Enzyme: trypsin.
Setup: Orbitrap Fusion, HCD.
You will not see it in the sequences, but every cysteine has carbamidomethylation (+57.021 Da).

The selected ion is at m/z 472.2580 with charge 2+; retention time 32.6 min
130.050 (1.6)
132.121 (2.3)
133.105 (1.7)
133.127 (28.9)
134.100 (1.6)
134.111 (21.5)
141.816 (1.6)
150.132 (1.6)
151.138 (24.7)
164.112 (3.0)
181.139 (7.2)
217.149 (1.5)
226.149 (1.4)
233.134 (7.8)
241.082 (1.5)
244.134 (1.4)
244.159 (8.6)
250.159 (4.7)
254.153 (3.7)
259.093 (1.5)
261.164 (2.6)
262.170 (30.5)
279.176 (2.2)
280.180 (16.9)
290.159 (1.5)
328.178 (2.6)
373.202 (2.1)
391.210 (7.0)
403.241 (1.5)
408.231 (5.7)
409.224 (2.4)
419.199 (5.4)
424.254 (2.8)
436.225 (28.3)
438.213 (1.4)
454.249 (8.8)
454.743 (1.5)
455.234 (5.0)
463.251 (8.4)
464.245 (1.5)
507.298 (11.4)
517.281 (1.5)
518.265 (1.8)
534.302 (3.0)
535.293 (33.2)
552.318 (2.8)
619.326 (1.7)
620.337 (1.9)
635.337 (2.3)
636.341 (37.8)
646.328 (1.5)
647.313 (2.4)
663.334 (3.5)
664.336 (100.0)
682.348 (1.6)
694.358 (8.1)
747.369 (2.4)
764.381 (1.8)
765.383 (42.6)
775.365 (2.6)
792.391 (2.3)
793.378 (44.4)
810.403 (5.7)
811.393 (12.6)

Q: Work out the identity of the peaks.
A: 151.138: y1; 280.180: y2; 409.224: y3; 694.358: y6; 250.159: b2; 436.225: b4; 535.293: b5; 664.336: b6; 793.378: b7; 133.127: y1-H2O; 134.111: y1-NH3; 262.170: y2-H2O; 391.210: y3-H2O; 619.326: y5-H2O; 233.134: b2-NH3; 290.159: b3-NH3; 419.199: b4-NH3; 517.281: b5-H2O; 518.265: b5-NH3; 646.328: b6-H2O; 647.313: b6-NH3; 775.365: b7-H2O; 408.231: a4; 507.298: a5; 636.341: a6; 765.383: a7; 463.251: prec-H2O++; 241.082: EE-H2O internal; 259.093: EE internal

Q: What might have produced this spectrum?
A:
1) SR[Label:13C(6)]GEVEEK[Label:2H(4)]	0.99

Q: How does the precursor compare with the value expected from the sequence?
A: The error is -0.1 ppm, given a calculated m/z of 472.2581.

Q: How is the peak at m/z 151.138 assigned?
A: The peak at m/z 151.138 is y1: the last residue (K), charge 1+.

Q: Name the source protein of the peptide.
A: Pre-mRNA-splicing factor 38B (PRPF38B, Q5VTL8), residues 394 to 401.

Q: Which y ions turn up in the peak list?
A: y1, y2, y3 and y6.